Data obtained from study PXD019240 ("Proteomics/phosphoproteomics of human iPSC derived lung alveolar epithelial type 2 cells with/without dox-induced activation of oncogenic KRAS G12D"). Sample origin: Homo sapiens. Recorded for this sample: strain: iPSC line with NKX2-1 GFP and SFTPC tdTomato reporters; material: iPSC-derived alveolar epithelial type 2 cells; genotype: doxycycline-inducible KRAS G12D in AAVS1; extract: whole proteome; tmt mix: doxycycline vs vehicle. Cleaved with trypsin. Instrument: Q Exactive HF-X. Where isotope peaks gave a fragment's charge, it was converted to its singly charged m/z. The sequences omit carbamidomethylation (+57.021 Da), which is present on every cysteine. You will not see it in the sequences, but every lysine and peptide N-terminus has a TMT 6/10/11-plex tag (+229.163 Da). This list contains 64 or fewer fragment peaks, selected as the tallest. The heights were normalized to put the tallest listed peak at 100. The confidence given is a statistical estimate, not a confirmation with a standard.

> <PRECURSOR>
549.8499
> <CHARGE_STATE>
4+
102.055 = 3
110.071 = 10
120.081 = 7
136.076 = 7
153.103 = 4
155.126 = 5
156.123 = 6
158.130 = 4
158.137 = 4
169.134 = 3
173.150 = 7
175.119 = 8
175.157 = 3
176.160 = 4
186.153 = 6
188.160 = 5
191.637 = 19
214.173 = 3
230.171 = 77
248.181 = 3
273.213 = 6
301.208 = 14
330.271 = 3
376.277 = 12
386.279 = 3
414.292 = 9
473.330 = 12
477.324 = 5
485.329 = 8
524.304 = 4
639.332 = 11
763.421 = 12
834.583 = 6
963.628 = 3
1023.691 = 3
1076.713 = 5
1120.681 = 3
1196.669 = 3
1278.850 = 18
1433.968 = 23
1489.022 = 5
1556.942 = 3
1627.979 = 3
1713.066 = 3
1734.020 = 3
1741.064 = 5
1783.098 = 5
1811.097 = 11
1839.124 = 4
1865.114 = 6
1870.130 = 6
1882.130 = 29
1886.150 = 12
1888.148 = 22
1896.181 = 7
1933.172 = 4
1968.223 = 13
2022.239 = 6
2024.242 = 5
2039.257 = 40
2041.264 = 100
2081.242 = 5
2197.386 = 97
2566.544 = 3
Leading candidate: ALAYDKLEKTK [near certain]
Modifications: only the fixed ones; Precursor mass error: +0.2 ppm; Cleavages seen: 9 of 10; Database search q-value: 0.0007; From protein: Myosin-10 (MYH10, P35580); Position in protein: 1412-1422; Organism: Homo sapiens; Stretches of unproven order: Y4-D5
Peak identities:
mz,ion
102.06,Imm-E
136.08,Imm-Y
230.17,cleaved tag
273.21,a1
301.21,b1
376.28,y1
414.29,b2
477.32,y2
485.33,b3
763.42,b5
834.58,y3
963.63,y4
1076.71,y5
1120.68,b6
1433.97,y6
1783.10,y9
1896.18,y10